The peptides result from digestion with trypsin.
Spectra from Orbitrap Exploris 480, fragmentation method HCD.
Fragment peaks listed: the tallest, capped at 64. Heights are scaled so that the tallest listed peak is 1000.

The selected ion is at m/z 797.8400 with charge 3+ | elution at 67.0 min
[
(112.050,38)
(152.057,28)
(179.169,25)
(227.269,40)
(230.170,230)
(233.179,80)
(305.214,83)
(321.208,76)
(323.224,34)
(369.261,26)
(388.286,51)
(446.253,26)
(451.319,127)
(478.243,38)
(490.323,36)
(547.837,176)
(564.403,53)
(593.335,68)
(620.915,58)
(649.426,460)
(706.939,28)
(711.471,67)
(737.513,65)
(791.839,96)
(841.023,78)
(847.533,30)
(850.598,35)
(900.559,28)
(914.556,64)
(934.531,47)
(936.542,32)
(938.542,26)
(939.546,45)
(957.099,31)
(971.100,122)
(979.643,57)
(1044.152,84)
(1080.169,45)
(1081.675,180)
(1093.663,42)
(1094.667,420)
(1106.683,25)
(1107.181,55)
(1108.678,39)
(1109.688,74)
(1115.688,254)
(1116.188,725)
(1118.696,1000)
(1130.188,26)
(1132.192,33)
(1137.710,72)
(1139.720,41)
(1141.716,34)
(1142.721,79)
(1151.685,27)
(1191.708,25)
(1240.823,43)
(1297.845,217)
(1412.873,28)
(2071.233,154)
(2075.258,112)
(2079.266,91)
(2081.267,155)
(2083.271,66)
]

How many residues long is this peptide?
10 residues in total.

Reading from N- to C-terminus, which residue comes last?
It is lysine (K).

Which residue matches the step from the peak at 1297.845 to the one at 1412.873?
gap=115.028; residue=aspartate (D); residue mass=115.027

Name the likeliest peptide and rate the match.
* (+304.21)-K(+304.21)LEDGPK(+304.21)FLK(+304.21) (confident, 99%)

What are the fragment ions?
* 451.319 = y1
* 564.403 = y2
* 711.471 = y3
* 1240.823 = y5
* 620.915 = y5 2+
* 1297.845 = y6
* 649.426 = y6 2+
* 1412.873 = y7
* 706.939 = y7 2+
* 737.513 = b1
* 369.261 = b1 2+
* 850.598 = b2
* 979.643 = b3
* 490.323 = b3 2+
* 1094.667 = b4
* 547.837 = b4 2+
* 1151.685 = b5
* 841.023 = b7 2+
* 914.556 = b8 2+
* 971.100 = b9 2+
* 791.839 = prec-H2O 3+
* 305.214 = tag ion

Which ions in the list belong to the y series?
y1, y2, y3, y5, y6 and y7.